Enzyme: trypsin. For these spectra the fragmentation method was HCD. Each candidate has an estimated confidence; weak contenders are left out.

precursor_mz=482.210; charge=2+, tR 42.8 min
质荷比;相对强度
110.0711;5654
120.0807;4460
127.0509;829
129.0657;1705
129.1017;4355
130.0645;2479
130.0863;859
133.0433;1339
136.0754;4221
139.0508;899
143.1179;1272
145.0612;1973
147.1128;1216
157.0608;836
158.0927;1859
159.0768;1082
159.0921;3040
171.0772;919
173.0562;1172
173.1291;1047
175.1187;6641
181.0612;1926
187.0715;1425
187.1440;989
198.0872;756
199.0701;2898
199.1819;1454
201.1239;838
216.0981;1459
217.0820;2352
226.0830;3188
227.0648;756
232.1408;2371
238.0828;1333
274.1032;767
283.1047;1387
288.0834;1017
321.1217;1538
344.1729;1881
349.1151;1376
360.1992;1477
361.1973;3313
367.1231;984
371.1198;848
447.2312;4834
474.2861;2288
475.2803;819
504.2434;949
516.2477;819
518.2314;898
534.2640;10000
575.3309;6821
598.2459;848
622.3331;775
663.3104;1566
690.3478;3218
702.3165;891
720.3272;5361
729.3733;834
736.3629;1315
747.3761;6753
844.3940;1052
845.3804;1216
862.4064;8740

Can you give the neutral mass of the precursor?
The calculation (m/z − 1.00728) × 2 returns 962.405 Da.

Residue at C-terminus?
R = arginine.

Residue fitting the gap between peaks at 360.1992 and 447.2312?
The spacing of 87.0320 matches serine (S), whose residue mass is 87.0320.

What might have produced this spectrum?
  ENGESSQGR | 99%

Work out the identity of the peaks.
158.0927 is y1-NH3 | 175.1187 is y1 | 216.0981 is a2 | 226.0830 is b2-H2O | 227.0648 is b2-NH3 | 232.1408 is y2 | 274.1032 is int(GES) | 283.1047 is b3-H2O | 360.1992 is y3 | 447.2312 is y4 | 516.2477 is y5-H2O | 534.2640 is y5 | 663.3104 is y6 | 702.3165 is y7-H2O | 720.3272 is y7

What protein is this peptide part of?
Uromodulin (UMOD, P07911), residues 539 to 547.

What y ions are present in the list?
y1, y2, y3, y4, y5, y6 and y7.

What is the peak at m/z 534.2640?
m/z 534.2640 corresponds to y5, i.e. the last 5 residues (SSQGR), charge 1+.

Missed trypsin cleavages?
No site was missed.